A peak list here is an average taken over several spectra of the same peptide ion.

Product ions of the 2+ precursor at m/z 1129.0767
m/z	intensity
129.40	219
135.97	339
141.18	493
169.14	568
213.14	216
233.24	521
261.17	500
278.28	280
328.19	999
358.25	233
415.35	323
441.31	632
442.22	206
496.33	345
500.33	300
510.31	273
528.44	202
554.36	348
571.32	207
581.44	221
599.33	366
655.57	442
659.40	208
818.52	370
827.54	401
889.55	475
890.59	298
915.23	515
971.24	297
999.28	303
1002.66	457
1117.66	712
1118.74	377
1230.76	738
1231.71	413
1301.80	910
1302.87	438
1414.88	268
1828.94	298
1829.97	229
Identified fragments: y2 +MK (278.28); y3 +Y (441.31); y4 +I (554.36); y5 +T (655.57); y6 +Y (818.52); y7 +A (889.55); y8 +I (1002.66); y9 +D (1117.66); y10 +L (1230.76); y11 +A (1301.80); y12 +L (1414.88); y16 (1828.94); y16++ (915.23); y18++ +PA (999.28); b2 +FL (261.17); b3 +P (358.25); a2 (233.24); y3 iso1 (442.22); y7 iso1 (890.59); y9 iso1 (1118.74); y10 iso1 (1231.71); y11 iso1 (1302.87); y16 iso1 (1829.97)
Match: FLPAPDDSLALDIAYTIYMK [near certain]
Mods: none; Molecular formula: C106H161N21O31S; Monoisotopic mass: 2256.1388 Da; Matched intensity: 62%; Bond coverage: 14 of 19; Order not fixed by the main ion series: F1-L2, P5-S8, M19-K20

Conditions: organism=Zea mays. Fragmentation technique: HCD. Expect fragment mass errors of up to 0.5 m/z.